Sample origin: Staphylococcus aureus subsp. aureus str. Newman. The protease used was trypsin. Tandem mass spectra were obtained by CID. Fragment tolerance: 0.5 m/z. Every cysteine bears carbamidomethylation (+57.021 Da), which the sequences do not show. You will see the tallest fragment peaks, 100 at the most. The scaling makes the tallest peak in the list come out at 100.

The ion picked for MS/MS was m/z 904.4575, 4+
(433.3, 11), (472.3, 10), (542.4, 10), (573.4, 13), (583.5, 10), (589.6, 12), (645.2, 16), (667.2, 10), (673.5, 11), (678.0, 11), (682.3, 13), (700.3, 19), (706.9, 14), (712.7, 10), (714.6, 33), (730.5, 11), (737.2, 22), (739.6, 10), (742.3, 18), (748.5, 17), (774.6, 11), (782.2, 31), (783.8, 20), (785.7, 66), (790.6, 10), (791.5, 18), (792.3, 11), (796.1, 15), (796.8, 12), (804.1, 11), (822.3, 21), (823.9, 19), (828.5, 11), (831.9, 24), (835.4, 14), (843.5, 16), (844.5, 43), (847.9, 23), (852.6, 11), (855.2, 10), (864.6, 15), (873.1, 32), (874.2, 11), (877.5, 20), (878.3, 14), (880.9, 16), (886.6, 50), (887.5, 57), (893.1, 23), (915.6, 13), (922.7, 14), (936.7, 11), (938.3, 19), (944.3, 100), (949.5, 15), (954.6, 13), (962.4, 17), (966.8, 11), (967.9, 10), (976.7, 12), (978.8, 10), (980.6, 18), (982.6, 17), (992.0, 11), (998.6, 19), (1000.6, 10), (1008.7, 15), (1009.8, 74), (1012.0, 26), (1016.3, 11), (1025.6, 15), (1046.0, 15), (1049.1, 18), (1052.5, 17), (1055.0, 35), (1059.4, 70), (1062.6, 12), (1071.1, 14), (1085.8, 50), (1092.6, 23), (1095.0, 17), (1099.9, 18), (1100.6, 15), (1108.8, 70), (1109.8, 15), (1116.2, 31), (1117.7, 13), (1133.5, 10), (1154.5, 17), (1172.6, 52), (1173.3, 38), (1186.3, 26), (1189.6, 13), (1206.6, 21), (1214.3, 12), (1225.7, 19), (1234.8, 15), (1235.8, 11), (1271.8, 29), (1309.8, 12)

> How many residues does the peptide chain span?
32 residues in total.

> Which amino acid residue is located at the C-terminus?
Lysine (K)

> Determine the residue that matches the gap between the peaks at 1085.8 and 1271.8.
Between the peaks lies a gap of 186.0, matching tryptophan (W), for which the residue mass is 186.1.

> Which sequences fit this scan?
VTNSITHNISQNEDK[Label:13C(6)15N(2)]ISQVVQWSNVAMEIADK[Label:13C(6)15N(2)]
Posterior probability: 99%

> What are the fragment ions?
y5+ 583.5, y6+ 714.6, y7+ 785.7, y9+ 998.6, y10+ 1085.8, y11+ 1271.8, b18++ 1009.8, b19++ 1059.4, b20++ 1108.8, b21++ 1172.6, b25+++ 944.3, b28+++ 1055.0, b30+++ 1116.2, b9+ or y9-H2O+ 980.6

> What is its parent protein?
UPF0478 protein SAV1739 (SAV1739, Q99TC5), residues 100 to 131.

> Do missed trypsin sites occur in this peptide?
Count: 0.

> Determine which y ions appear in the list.
y5, y6, y7, y9, y10 and y11.

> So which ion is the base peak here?
The ion observed at m/z 944.3 is b25+++. It represents the first 25 residues (VTNSITHNISQNEDKISQVVQWSNV), charge 3+.